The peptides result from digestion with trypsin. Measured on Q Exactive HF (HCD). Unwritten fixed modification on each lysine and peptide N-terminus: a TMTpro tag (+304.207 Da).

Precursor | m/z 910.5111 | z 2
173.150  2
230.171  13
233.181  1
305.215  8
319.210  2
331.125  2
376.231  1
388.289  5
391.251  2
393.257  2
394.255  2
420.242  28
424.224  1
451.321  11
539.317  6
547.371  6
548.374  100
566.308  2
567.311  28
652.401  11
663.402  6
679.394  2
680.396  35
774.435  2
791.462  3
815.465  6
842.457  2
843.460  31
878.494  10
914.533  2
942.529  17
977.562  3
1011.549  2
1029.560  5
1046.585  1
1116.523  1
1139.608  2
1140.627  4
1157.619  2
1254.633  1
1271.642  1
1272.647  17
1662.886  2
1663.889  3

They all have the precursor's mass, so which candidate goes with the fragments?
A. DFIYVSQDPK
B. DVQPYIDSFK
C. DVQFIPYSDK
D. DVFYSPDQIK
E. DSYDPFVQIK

Select A (DFIYVSQDPK).

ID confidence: 0.99
Fragment matches: 305.215 -> intact tag, 331.125 -> int. SQD, 420.242 -> b_1, 424.224 -> int. FIY, 451.321 -> y_1, 539.317 -> a_2, 548.374 -> y_2, 567.311 -> b_2, 652.401 -> a_3, 663.402 -> y_3, 680.396 -> b_3, 774.435 -> y_4-NH3, 791.462 -> y_4, 815.465 -> a_4, 843.460 -> b_4, 878.494 -> y_5, 914.533 -> a_5, 942.529 -> b_5, 977.562 -> y_6, 1011.549 -> b_6-H2O, 1029.560 -> b_6, 1139.608 -> b_7-H2O, 1140.627 -> y_7, 1157.619 -> b_7, 1254.633 -> b_8-H2O, 1272.647 -> b_8